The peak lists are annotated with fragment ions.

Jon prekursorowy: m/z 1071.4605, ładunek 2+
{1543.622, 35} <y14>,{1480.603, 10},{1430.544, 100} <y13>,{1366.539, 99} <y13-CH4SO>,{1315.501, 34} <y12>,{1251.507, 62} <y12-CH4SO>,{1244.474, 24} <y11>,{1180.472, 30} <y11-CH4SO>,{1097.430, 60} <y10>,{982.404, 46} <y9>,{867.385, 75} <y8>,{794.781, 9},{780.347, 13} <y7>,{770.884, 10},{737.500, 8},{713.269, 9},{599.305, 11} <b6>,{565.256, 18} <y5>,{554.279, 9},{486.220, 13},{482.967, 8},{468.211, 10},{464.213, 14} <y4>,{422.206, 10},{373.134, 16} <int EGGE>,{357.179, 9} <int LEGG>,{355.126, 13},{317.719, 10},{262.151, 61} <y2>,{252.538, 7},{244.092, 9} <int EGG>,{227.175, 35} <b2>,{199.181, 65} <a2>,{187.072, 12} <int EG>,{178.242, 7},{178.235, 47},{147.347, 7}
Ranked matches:
1. LLEGGEIDAM(ox)DDSSQTSDSR - 99%
Calculated mass: 2140.9066 Da; Explained intensity: 81%; Backbone bonds with an ion: 12 of 19; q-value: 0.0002; From protein: ATP-dependent helicase brm (LOC113492515, A0A7E5VBY5); Residues: 722-741; Taxon: Trichoplusia ni; Measured neutral mass: 2140.906 Da; Order not fixed by the main ion series: E3-E6, S14-Q15, S17-D18, S19-R20

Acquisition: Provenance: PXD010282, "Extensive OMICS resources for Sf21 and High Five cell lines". The study's record names Spodoptera frugiperda and Trichoplusia ni. Proteins were digested with trypsin. Multiply charged fragments may be listed at their singly charged m/z, since the data were charge-deconvoluted.